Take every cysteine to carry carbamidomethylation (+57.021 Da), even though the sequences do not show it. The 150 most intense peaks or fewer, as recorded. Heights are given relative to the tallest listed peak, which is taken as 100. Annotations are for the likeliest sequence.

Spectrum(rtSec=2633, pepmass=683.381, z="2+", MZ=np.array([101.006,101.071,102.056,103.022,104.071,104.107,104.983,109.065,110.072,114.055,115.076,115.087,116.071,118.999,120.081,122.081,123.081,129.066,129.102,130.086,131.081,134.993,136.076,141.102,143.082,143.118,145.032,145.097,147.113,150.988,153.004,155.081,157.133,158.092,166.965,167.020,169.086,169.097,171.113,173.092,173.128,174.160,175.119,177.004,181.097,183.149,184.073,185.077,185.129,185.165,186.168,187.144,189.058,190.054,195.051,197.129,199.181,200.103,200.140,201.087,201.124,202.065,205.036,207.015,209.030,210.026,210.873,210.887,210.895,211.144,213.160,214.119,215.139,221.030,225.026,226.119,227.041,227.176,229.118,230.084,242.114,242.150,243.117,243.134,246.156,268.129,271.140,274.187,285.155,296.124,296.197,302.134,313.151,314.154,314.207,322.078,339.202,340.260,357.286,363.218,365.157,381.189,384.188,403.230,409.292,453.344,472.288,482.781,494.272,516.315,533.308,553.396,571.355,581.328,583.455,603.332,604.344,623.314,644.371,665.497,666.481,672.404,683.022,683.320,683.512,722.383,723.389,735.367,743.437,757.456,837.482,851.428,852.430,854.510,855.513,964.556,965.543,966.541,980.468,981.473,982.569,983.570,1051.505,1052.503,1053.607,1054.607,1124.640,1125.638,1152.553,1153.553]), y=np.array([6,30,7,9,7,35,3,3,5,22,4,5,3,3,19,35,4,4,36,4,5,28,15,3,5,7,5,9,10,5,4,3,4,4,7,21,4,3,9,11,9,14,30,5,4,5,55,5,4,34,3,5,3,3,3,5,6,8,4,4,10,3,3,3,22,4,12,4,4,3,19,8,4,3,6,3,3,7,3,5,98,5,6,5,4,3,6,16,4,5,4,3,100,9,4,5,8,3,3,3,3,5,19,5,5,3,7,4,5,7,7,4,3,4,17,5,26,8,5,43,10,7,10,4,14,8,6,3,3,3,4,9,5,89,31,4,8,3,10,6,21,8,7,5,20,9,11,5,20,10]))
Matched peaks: 175.119 -> y1+ +R | 274.187 -> y2+ +V | 403.230 -> y3+ +E | 516.315 -> y4+ +L | 644.371 -> y5+ +Q | 757.456 -> y6+ +L | 854.510 -> y7+ +P | 982.569 -> y8+ +Q | 1053.607 -> y9+ +A | 1124.640 -> y10+ +A | 114.055 -> b1+ +(+42.01)-A | 242.114 -> b2+ +Q | 313.151 -> b3+ +A | 384.188 -> b4+ +A | 722.383 -> b7+ +QPL | 158.092 -> y1-NH3+ | 837.482 -> y7-NH3+ | 964.556 -> y8-H2O+ | 965.543 -> y8-NH3+ | 482.781 -> y8-H2O++ | 296.124 -> b3-NH3+ | 214.119 -> a2+ | 285.155 -> a3+ | 271.140 -> internal QAA | 339.202 -> internal QPL | 581.328 -> internal PLQLE | 101.071 -> Q immonium | 102.056 -> E immonium | 243.117 -> b2+ isotope | 314.154 -> b3+ isotope | 723.389 -> b7+ isotope | 855.513 -> y7+ isotope | 966.541 -> y8-NH3+ isotope | 983.570 -> y8+ isotope | 1054.607 -> y9+ isotope | 1125.638 -> y10+ isotope
Shortlist:
1. (+42.01)-AQAAQPLQLEVR 0.99
PTMs: acetylation on the N-terminus | Elemental formula: C59H100N18O19 | Calculated mass: 1364.7412 Da | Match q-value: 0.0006 | Neutral mass: 1364.747 Da | Order not fixed by the main ion series: none

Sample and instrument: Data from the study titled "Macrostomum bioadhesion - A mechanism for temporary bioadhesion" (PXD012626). The sample under study is from Macrostomum lignano. Recorded for this sample: strain: DV1. Peptides were generated by digestion with trypsin. Measured on Q Exactive (HCD).